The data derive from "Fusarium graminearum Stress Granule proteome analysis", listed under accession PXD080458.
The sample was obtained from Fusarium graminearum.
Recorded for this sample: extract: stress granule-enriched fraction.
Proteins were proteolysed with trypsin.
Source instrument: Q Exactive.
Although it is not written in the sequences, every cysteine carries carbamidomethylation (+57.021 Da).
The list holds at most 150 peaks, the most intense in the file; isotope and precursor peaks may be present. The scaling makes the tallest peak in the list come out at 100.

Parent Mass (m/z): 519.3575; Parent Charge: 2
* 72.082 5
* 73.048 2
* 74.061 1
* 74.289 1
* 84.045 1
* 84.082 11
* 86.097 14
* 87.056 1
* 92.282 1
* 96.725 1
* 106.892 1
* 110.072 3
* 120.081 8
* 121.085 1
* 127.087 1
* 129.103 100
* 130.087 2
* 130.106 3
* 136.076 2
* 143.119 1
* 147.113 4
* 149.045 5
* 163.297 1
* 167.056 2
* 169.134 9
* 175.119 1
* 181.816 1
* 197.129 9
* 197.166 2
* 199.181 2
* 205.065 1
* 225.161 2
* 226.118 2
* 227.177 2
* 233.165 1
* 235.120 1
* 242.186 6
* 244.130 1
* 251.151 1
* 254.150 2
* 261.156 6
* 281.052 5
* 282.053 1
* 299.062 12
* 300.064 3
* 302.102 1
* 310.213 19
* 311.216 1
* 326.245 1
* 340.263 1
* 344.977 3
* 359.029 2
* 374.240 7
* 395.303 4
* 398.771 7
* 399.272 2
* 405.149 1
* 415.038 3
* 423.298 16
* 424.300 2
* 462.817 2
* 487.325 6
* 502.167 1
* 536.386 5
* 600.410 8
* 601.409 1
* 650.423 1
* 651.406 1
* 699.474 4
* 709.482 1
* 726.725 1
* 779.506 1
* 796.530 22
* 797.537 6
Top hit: IKPVIIINK
Probability: 99%
PTMs: none
Monoisotopic mass: 1036.7009 Da
Matched intensity: 71%
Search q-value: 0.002
Protein: Elongation factor 2 (FUG_LOCUS187912, A0A2H3G3C5)
Protein positions: 153-161
Species: Gibberella zeae
Neutral mass: 1036.700 Da
Fragment ions:
ion	m/z
y1	147.113
y2	261.156
y3	374.240
y4	487.325
y5	600.410
y6	699.474
y7	796.530
y7(2+)	398.771
y8(2+)	462.817
b2	242.186
y1-H2O	129.103
y1-NH3	130.087
y2-NH3	244.130
y7-NH3	779.506
b2-NH3	225.161
PVI internal	310.213
VII internal	326.245
PVII internal	423.298
PVIIIN internal	650.423
imm V	72.082
imm K-NH3	84.082
imm L/I	86.097
imm N	87.056
y1-H2O 13C	130.106
PVI internal 13C	311.216
y7(2+) 13C	399.272
PVII internal 13C	424.300
y5 13C	601.409
y7 13C	797.537